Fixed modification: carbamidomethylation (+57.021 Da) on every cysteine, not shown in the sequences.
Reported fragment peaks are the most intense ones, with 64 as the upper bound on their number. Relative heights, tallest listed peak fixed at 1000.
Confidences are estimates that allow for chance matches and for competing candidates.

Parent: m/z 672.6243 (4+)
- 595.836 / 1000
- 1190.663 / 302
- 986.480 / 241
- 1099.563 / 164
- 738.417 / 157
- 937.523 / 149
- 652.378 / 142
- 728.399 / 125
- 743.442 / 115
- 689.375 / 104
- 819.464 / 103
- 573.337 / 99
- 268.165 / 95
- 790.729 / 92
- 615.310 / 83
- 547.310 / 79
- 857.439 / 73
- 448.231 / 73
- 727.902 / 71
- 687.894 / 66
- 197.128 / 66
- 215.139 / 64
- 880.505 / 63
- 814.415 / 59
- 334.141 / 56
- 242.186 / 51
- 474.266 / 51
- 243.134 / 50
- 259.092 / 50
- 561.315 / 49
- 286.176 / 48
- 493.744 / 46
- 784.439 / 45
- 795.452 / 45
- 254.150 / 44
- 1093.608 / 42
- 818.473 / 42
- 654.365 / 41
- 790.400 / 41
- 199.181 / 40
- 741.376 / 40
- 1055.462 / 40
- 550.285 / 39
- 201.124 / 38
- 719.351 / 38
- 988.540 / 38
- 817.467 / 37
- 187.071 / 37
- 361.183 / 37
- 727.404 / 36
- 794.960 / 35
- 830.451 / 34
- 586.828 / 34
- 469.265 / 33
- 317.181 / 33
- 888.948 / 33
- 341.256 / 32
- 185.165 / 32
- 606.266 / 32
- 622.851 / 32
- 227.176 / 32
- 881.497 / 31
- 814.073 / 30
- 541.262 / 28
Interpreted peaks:
361.183	y3+
474.266	y4+
573.337	y5+
743.442	y7+
880.505	y8+
937.523	y9+
469.265	y9++
1093.608	y11+
547.310	y11++
1190.663	y12+
595.836	y12++
652.378	y13++
687.894	y14++
738.417	y15++
794.960	y16++
317.181	b3+
615.310	b6+
728.399	b7+
857.439	b8+
986.480	b9+
493.744	b9++
1099.563	b10+
550.285	b10++
795.452	b24+++
586.828	y12-H2O++
187.071	int GE
197.128	int LT-H2O
199.181	int LL-CO
215.139	int LT
227.176	int LL
243.134	int IE
254.150	int PGV
259.092	int EE
268.165	int LPG
286.176	int LTA
448.231	int PGVGH
541.262	int PSNIE
Candidate sequences:
  KTSPSNIEELLTALPGVGHAVVLGER, 0.99
Mods: none
Theoretical neutral mass: 2686.4654 Da
Cleavages seen: 18 of 25
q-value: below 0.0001
Protein: Long-chain-fatty-acid--CoA ligase (MXAN_3518, Q1D6L1)
Observed mass: 2686.468 Da
Order not fixed by the main ion series: K1-S3, P4-N6, G16-V17, A20-V21, E25-R26

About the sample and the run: The sample was obtained from Myxococcus xanthus DK 1622. The sample: strain: DK1622 derivative. Digestion of the proteins employed trypsin. The data come from Q Exactive.